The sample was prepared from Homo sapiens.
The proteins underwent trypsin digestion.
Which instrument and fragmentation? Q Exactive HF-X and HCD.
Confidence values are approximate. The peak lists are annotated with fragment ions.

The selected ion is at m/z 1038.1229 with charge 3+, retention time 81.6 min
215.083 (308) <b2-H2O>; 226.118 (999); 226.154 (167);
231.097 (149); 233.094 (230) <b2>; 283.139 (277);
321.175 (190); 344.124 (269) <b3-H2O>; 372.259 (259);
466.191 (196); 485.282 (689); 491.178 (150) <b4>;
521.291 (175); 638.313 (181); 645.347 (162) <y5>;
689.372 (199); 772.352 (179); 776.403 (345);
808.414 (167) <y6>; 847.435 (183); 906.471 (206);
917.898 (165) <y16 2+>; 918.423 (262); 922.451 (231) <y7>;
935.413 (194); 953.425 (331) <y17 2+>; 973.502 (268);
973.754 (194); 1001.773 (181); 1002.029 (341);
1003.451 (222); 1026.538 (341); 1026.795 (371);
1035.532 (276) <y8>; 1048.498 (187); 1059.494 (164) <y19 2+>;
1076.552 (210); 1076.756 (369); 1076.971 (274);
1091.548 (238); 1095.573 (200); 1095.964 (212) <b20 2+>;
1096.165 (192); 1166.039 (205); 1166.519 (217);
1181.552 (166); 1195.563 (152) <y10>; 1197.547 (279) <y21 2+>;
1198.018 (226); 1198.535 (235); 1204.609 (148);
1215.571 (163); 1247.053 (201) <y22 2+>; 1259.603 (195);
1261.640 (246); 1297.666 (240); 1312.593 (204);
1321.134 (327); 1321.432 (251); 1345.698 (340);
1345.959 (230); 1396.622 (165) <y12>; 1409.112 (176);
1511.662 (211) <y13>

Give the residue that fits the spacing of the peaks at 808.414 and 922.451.
They sit 114.037 apart, and that matches asparagine (N) (residue mass 114.043).

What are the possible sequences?
1) MTEEEVEM[Oxidation]LVAGHEDSNGCINYEELVR - 0.99

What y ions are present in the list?
y5, y6, y7, y8, y10, y12, y13, y16, y17, y19, y21 and y22.